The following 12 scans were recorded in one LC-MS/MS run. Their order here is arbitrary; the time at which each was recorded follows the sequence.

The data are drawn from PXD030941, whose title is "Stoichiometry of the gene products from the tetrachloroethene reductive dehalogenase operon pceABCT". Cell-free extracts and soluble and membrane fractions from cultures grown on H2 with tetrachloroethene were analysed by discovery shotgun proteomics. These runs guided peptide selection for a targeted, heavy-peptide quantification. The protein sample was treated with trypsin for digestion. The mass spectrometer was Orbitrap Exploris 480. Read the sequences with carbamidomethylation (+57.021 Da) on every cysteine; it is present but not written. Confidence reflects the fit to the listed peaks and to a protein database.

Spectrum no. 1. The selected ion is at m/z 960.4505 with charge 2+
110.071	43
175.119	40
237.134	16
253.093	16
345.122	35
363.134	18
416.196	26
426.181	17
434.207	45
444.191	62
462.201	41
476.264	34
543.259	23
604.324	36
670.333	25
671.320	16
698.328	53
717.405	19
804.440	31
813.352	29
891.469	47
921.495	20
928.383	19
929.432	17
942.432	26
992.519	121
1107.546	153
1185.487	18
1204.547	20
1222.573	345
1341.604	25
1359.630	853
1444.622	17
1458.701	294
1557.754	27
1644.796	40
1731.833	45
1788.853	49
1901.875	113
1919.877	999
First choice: MGSSVVHDDTSSIQGMIR (0.99)
Ions assigned:
imm H	110.071
y1	175.119
internal VH	237.134
internal HD	253.093
b4-H2O	345.122
b4	363.134
a5	434.207
b5-H2O	444.191
b5	462.201
y4	476.264
b6-H2O	543.259
y5	604.324
a7	670.333
y12-H2O(2+)	671.320
b7	698.328
y6	717.405
y7	804.440
b8	813.352
y8	891.469
b9	928.383
y9	992.519
y10	1107.546
b12-H2O	1185.487
y11	1222.573
y12	1359.630
y13	1458.701
y14	1557.754
y15	1644.796
y16	1731.833
y17	1788.853
Elution time: 55.1 minutes

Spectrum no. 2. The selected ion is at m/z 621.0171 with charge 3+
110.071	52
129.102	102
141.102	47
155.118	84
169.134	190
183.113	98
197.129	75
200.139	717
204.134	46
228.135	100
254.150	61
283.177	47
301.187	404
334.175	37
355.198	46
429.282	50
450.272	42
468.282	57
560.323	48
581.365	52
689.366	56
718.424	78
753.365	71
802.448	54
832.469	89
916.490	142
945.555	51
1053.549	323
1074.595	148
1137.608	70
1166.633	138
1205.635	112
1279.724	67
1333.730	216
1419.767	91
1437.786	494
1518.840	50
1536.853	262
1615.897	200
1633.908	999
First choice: NIPVGTLLHNIEMKPGK (0.99)
Ions assigned:
imm H	110.071
y1-H2O	129.102
internal PV-CO	169.134
internal PV	197.129
a2	200.139
y2	204.134
b2	228.135
internal PVG	254.150
y3-H2O	283.177
y3	301.187
internal PVGT	355.198
y4	429.282
internal PVGTL	468.282
y5	560.323
internal PVGTLL	581.365
y6	689.366
y7	802.448
y8	916.490
b9	945.555
y9	1053.549
y10	1166.633
y11	1279.724
y13-H2O	1419.767
y13	1437.786
y14-H2O	1518.840
y14	1536.853
y15-H2O	1615.897
y15	1633.908
Elution time: 61.8 minutes

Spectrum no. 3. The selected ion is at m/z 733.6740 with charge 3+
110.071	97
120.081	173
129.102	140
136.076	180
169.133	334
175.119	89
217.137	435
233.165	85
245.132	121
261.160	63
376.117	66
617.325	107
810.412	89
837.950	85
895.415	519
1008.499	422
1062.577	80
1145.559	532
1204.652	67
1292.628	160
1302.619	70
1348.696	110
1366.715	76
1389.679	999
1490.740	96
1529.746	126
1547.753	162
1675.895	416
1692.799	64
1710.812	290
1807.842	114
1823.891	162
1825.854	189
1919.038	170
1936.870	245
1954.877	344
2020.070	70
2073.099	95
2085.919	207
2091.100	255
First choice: IMEDYGTPFHIYDEEAIR (0.99)
Ions assigned:
imm H	110.071
imm F	120.081
imm Y	136.076
y1	175.119
a2	217.137
b2	245.132
internal MED	376.117
y5	617.325
y7	895.415
y8	1008.499
y9	1145.559
y10	1292.628
y11	1389.679
y12	1490.740
y13-H2O	1529.746
y13	1547.753
y14-H2O	1692.799
y14	1710.812
y15-H2O	1807.842
y15	1825.854
y16-H2O	1936.870
y16	1954.877
y17	2085.919
Elution time: 63.6 minutes

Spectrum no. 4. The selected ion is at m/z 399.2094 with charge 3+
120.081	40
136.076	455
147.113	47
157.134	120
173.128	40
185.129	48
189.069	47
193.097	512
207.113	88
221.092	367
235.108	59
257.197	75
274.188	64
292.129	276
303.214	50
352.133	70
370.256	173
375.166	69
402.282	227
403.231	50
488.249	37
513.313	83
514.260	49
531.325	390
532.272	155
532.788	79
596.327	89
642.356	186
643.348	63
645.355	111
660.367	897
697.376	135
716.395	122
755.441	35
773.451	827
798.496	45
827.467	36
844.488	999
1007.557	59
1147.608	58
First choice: MGYALEEVRK (0.99)
Ions assigned:
imm Y	136.076
y1	147.113
internal AL-CO	157.134
internal AL	185.129
b2	189.069
internal GY-CO	193.097
internal YA-CO	207.113
internal GY	221.092
internal YA	235.108
internal GYA	292.129
y2	303.214
b3	352.133
y3	402.282
y4-H2O	513.313
internal EEVR	514.260
y4	531.325
y9(2+)	532.788
y5-H2O	642.356
y5	660.367
y6-H2O	755.441
y6	773.451
y7-NH3	827.467
y7	844.488
y8	1007.557
Elution time: 47.4 minutes

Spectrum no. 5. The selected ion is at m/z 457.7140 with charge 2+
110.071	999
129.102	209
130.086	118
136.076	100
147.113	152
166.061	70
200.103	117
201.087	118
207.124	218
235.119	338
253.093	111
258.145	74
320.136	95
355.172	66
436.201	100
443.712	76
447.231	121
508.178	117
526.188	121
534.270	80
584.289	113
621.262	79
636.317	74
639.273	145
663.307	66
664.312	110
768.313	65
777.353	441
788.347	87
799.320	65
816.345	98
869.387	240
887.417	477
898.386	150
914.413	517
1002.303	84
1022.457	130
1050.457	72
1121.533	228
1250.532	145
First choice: HDDGTLEK (0.99)
Ions assigned:
imm H	110.071
y1-H2O	129.102
y1-NH3	130.086
y1	147.113
b2	253.093
y2-H2O	258.145
b6(2+)	320.136
b5-H2O	508.178
b5	526.188
b6-H2O	621.262
b6	639.273
b7	768.313
y7	777.353
parent	914.413
Elution time: 27.4 minutes

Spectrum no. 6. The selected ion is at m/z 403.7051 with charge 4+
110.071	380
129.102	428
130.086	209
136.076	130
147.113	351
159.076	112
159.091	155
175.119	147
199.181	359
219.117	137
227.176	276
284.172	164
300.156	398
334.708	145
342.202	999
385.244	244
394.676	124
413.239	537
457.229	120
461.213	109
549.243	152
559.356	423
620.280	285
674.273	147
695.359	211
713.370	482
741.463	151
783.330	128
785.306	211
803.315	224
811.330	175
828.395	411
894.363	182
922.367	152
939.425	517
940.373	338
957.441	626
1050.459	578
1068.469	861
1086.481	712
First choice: LLDALEEDSRGEHK (0.99)
Ions assigned:
imm H	110.071
y1-H2O	129.102
y1-NH3	130.086
y1	147.113
a2	199.181
b2	227.176
y2	284.172
internal LDA	300.156
b3	342.202
a4	385.244
b4	413.239
y6-H2O	695.359
y6	713.370
y7	828.395
y8-H2O	939.425
y8	957.441
y9-H2O	1068.469
y9	1086.481
Elution time: 47.3 minutes

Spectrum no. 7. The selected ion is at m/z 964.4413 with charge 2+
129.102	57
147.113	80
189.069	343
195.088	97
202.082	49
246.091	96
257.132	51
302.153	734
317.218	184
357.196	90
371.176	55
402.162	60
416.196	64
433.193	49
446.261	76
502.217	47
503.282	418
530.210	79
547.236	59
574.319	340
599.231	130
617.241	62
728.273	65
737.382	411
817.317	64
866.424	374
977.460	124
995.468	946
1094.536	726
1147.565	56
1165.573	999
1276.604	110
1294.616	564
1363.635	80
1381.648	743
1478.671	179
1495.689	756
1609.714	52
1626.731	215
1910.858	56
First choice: MGLMNSEAVEEYAGEGLK (0.99)
Ions assigned:
y1-H2O	129.102
y1	147.113
b2	189.069
internal NS	202.082
internal MN	246.091
b3	302.153
y3	317.218
internal NSEA	402.162
internal GLMN	416.196
b4	433.193
y4	446.261
y5	503.282
b5-NH3	530.210
b5	547.236
y6	574.319
b6-NH3	617.241
y7	737.382
b8-NH3	817.317
y8	866.424
y9-H2O	977.460
y9	995.468
y10	1094.536
y11-H2O	1147.565
y11	1165.573
y12-H2O	1276.604
y12	1294.616
y13-H2O	1363.635
y13	1381.648
y14-NH3	1478.671
y14	1495.689
y15-NH3	1609.714
y15	1626.731
Elution time: 63.2 minutes

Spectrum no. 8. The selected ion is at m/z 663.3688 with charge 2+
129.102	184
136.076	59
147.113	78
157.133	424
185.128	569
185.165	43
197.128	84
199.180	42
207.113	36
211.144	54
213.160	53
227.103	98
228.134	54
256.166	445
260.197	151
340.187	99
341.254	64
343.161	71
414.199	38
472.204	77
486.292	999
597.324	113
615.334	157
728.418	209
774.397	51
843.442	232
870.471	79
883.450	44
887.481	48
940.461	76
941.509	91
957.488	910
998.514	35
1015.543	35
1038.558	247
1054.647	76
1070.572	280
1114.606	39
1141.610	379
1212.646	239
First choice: IAAINDLEPEIK (0.99)
Ions assigned:
y1-H2O	129.102
y1	147.113
a2	157.133
b2	185.128
internal EP	227.103
internal IN	228.134
b3	256.166
y2	260.197
internal LEP	340.187
internal IND	343.161
internal AIND	414.199
internal NDLE	472.204
y4	486.292
y5-H2O	597.324
y5	615.334
y6	728.418
y7	843.442
y8-NH3	940.461
y8	957.488
y9	1070.572
y10	1141.610
y11	1212.646
Elution time: 59.7 minutes

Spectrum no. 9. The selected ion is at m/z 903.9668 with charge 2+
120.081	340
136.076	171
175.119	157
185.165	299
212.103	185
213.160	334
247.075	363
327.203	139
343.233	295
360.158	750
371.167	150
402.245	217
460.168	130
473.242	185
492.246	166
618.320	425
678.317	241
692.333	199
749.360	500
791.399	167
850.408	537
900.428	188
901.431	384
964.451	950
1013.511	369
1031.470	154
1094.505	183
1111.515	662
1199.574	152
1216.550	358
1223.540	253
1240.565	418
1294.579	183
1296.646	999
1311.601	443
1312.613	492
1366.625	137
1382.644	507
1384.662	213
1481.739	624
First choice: IVNPSPWLFCLFGEK (0.99)
Ions assigned:
imm F	120.081
a2	185.165
b2	213.160
b3	327.203
y7	900.428
y8	1013.511
y10	1296.646
Another precursor seems to contribute: MDLISQDEVGQLAAEFNTMTDNLR [z=3] - y1 175.119, b2 247.075, b3 360.158, y3 402.245, b4 473.242, y5 618.320, y6 749.360, y7 850.408, y8 964.451, b9 1031.470, y9 1111.515, b11 1216.550, y10 1240.565, y11 1311.601, y12 1382.644
Elution time: 77.4 minutes

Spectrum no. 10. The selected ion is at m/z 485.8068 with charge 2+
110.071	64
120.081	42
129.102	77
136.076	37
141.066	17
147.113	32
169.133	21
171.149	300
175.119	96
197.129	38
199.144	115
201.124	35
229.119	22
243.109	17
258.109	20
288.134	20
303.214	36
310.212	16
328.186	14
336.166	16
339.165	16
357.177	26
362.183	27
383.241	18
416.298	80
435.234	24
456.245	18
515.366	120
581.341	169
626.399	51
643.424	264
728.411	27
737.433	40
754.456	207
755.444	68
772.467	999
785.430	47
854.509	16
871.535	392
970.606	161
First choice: VVEQVLKR (0.99)
Ions assigned:
a2	171.149
y1	175.119
b2	199.144
internal VE-CO	201.124
internal VE	229.119
internal EQ	258.109
y2	303.214
b3	328.186
internal VEQ-H2O	339.165
internal VEQ	357.177
y3	416.298
b4	456.245
y4	515.366
y5-NH3	626.399
y5	643.424
y6-H2O	754.456
y6-NH3	755.444
y6	772.467
y7-NH3	854.509
y7	871.535
parent	970.606
Elution time: 39.8 minutes

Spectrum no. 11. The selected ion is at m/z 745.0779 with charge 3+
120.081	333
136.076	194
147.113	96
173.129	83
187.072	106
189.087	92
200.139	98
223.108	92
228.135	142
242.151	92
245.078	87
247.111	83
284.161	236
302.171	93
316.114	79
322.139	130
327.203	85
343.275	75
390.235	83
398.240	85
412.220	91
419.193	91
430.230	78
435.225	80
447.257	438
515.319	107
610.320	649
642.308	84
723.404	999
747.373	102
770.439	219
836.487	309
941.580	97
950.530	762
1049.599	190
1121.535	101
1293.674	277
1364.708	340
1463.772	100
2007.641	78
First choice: STLAGIAGVVADEVNILYGGSVK (0.99)
Ions assigned:
imm Y	136.076
y1	147.113
internal AD	187.072
b2	189.087
internal NI-CO	200.139
internal NI	228.135
internal LAG	242.151
internal DE	245.078
b3-H2O	284.161
b3	302.171
internal ADE	316.114
internal VNI	327.203
y4	390.235
b5-H2O	412.220
b5	430.230
y5	447.257
y6	610.320
y7	723.404
b9	770.439
y8	836.487
y9	950.530
y10	1049.599
y12	1293.674
y13	1364.708
y14	1463.772
Elution time: 78.6 minutes

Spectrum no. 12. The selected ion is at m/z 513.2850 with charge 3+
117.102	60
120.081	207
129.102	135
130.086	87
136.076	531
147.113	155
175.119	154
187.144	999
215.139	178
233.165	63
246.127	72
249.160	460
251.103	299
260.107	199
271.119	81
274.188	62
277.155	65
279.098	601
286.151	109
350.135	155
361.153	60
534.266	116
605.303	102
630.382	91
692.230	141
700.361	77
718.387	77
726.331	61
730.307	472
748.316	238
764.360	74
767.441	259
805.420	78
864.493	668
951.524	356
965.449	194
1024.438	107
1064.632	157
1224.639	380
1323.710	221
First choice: TIVCLSPHAAEVIK (0.99)
Ions assigned:
y1-H2O	129.102
y1-NH3	130.086
y1	147.113
a2	187.144
b2	215.139
internal CLS	361.153
internal PHAAEV	605.303
y6	630.382
y7	767.441
y8	864.493
y9	951.524
y11	1224.639
y12	1323.710
Elution time: 55.4 minutes